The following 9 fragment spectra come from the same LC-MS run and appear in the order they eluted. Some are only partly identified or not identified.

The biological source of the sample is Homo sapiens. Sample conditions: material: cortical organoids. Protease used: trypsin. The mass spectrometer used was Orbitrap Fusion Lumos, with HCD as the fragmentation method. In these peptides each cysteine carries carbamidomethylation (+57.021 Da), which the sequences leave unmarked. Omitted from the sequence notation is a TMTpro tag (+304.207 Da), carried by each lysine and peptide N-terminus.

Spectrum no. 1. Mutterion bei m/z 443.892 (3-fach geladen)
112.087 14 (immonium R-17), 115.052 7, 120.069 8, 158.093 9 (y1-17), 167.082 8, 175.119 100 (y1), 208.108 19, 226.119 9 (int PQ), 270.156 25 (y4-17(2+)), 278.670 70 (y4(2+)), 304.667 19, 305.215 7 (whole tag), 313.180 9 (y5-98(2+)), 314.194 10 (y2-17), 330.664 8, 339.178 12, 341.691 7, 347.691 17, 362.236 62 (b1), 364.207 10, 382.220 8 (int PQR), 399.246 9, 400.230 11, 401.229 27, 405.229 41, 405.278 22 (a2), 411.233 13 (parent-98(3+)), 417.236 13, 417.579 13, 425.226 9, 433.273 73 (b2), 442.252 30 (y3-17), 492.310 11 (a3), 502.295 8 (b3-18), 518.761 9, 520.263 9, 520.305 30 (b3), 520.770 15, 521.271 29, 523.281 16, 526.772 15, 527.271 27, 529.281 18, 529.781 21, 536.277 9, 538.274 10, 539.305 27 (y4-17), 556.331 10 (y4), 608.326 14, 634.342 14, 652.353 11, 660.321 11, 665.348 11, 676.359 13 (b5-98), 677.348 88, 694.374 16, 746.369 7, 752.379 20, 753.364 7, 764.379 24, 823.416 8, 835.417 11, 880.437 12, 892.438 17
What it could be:
1. GASSS(ph)PQRR (confidence 0.98)
Explained intensity: 45% | Bond coverage: 5 of 8 | Taxon: Homo sapiens | Stretches of unproven order: S4-S5, P6-R8

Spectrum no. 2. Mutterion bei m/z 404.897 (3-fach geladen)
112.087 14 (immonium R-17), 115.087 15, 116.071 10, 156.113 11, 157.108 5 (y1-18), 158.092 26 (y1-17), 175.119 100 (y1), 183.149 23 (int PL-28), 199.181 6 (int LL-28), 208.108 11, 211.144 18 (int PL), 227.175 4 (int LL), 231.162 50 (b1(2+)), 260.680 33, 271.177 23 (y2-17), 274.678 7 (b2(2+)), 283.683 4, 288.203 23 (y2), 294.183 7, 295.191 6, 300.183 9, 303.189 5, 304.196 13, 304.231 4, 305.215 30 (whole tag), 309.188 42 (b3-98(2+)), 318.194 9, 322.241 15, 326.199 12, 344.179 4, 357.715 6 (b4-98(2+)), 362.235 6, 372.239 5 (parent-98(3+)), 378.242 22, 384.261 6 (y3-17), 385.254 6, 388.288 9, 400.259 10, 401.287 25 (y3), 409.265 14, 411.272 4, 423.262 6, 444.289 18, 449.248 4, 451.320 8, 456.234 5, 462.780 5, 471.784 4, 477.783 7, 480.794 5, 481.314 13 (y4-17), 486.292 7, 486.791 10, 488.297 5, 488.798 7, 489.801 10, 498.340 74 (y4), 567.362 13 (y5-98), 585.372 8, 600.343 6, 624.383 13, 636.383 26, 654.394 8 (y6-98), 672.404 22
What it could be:
1. RSS(ph)PLLR (confidence 0.85)
2. RS(ph)SPLLR (confidence 0.15)
Explained intensity: 56% | Bond coverage: 6 of 6 | Stretches of unproven order: none

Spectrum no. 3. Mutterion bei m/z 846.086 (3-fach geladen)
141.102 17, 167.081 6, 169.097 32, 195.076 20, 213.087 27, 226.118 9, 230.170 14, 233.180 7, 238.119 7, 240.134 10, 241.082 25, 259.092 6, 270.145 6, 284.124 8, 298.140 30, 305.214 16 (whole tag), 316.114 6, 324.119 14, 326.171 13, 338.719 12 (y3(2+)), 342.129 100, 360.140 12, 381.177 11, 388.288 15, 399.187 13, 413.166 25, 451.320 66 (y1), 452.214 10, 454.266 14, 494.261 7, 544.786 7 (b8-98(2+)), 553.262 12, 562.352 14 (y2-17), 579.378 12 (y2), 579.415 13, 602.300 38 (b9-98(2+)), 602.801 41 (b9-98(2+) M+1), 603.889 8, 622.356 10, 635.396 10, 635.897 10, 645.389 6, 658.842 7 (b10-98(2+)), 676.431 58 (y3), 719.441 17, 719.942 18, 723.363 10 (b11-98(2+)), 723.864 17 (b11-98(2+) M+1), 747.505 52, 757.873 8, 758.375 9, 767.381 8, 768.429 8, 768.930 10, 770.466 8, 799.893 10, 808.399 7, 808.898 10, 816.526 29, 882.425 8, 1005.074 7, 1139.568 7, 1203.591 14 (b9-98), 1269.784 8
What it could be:
1. SRPTSEGS(ph)DIESTEPQK (confidence 0.55)
2. SRPTS(ph)EGSDIESTEPQK (confidence 0.20)
3. S(ph)RPTSEGSDIESTEPQK (confidence 0.10)
4. SRPT(ph)SEGSDIESTEPQK (confidence 0.10)
Taxon: Homo sapiens

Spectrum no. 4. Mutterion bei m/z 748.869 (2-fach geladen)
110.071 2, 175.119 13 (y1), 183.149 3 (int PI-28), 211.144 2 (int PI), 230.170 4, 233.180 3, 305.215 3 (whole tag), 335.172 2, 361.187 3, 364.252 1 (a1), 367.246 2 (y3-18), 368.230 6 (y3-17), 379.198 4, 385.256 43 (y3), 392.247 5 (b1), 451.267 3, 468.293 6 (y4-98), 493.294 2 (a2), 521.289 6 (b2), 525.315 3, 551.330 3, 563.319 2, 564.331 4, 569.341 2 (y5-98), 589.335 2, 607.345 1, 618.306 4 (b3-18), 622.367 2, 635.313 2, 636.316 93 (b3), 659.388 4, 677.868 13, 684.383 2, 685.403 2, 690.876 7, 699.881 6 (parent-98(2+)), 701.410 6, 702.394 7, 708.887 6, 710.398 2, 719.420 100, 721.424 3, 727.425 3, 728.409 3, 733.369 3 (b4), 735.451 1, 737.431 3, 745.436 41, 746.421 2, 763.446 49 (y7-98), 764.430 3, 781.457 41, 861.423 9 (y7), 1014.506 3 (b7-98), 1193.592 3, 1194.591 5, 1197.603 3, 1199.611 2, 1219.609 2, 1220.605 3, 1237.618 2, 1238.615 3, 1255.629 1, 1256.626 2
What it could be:
1. SEDPPTT(ph)PIR (confidence 0.98)
Explained intensity: 45% | Bond coverage: 6 of 9 | Taxon: Homo sapiens | Stretches of unproven order: P5-T7, P8-I9

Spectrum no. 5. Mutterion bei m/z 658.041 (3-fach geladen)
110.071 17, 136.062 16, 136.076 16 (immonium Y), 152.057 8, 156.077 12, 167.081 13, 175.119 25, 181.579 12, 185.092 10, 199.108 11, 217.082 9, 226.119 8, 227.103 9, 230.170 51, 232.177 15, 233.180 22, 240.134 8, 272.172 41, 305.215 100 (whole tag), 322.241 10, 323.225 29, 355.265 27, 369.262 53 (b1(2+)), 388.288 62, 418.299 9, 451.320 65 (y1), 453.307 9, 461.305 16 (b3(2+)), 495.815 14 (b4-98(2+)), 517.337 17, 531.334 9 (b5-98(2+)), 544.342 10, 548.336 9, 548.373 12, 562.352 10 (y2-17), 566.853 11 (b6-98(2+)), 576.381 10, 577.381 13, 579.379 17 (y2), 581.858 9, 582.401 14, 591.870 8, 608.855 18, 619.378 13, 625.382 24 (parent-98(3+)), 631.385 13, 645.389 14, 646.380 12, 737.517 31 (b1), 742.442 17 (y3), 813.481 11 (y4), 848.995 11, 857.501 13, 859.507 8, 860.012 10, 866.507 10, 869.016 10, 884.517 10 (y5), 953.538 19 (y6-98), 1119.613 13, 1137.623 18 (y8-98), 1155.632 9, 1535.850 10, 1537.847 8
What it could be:
1. KPSS(ph)AAYQK (confidence 0.98)
Explained intensity: 38% | Bond coverage: 7 of 8 | Taxon: Homo sapiens | Stretches of unproven order: P2-S3

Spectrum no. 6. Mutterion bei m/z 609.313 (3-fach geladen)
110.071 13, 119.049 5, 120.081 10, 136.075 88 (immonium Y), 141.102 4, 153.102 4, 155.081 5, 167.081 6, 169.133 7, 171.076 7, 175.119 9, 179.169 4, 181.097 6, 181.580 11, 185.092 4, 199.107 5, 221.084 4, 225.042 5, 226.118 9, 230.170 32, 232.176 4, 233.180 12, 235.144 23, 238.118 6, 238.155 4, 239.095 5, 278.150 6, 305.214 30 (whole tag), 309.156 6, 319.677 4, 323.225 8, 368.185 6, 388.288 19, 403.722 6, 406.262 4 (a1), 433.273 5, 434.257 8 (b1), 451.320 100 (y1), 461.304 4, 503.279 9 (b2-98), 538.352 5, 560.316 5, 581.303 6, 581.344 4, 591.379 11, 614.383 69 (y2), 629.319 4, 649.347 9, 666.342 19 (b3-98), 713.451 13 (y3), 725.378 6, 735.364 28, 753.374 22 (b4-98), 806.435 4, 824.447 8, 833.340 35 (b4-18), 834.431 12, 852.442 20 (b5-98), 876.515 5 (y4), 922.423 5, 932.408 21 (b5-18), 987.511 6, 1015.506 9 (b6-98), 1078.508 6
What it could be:
1. ES(ph)YSVYVYK (confidence 0.99)
Explained intensity: 54% | Bond coverage: 5 of 8 | Stretches of unproven order: S2-V5

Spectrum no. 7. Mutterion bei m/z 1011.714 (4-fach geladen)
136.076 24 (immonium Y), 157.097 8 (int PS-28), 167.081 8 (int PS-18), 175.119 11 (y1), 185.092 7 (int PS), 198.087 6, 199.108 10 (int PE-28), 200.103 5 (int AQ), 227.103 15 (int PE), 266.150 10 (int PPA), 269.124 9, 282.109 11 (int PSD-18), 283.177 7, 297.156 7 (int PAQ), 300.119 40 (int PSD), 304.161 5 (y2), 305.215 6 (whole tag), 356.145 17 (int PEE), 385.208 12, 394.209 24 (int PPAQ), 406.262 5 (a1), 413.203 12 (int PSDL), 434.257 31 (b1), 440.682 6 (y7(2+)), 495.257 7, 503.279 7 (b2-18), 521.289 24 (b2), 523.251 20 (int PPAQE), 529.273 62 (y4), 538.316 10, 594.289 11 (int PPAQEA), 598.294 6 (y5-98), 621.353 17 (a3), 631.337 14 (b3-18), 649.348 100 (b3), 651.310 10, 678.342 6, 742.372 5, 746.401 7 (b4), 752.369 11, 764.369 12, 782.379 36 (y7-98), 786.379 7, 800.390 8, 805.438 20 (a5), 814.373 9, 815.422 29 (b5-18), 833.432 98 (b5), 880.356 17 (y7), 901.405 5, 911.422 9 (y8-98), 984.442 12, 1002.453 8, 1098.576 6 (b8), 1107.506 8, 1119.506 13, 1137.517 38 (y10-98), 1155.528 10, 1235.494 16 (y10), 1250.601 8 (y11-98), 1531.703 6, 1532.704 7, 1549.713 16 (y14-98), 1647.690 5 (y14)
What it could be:
1. ESQPSPPAQEAGYSTLAQSYPSDLPEEPSS(ph)PQER (confidence 0.90)
Explained intensity: 81% | Bond coverage: 12 of 33 | Taxon: Homo sapiens | Stretches of unproven order: P6-A8, Q9-Y20, P21-L24, P25-E27, P28-S30, P31-Q32

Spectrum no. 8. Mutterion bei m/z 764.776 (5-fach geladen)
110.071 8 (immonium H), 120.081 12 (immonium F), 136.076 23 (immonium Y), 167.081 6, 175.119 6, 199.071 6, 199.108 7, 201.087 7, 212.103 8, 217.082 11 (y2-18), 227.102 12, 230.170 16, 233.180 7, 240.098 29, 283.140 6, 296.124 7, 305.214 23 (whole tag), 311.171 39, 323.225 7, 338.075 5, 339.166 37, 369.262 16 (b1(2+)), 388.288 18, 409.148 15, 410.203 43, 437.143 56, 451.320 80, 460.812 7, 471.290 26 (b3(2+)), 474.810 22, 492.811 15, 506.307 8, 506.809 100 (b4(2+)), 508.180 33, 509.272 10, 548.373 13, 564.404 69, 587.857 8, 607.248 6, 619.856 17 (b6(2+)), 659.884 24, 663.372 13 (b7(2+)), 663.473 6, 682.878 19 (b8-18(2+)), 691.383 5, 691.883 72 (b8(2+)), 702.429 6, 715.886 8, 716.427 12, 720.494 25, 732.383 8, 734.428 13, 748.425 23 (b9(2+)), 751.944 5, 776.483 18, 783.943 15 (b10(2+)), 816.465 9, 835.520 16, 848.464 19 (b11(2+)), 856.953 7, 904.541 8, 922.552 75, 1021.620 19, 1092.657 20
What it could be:
1. KM(ox)GAPESGLAEY(ph)LFDKHTLGDSDNES (confidence 0.85)
Explained intensity: 31% | Bond coverage: 9 of 25 | Taxon: Homo sapiens | Stretches of unproven order: M2-G3, P5-E6, Y12-S26

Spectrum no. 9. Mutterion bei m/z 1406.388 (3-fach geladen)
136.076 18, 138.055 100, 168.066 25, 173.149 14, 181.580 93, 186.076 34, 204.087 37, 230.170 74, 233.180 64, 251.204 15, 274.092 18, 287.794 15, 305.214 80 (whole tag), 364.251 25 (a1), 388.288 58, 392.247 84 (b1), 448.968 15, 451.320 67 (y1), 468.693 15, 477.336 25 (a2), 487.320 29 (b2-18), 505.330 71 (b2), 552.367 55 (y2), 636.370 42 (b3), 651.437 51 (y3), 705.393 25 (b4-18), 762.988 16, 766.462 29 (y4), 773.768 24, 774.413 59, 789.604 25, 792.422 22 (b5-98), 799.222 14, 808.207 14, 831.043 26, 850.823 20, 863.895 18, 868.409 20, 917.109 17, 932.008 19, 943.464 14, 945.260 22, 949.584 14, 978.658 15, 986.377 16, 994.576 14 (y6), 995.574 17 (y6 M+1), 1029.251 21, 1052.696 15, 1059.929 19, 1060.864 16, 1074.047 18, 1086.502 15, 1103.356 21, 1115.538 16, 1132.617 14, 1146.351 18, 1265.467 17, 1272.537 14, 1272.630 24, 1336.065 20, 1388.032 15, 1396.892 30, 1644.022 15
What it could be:
1. SLMSS(ph)PEDLT(ph)KDFEELKAEEVDVTK (confidence 0.45)
2. SLMS(ph)SPEDLT(ph)KDFEELKAEEVDVTK (confidence 0.25)
3. SLMS(ph)S(ph)PEDLTKDFEELKAEEVDVTK (confidence 0.20)
Taxon: Homo sapiens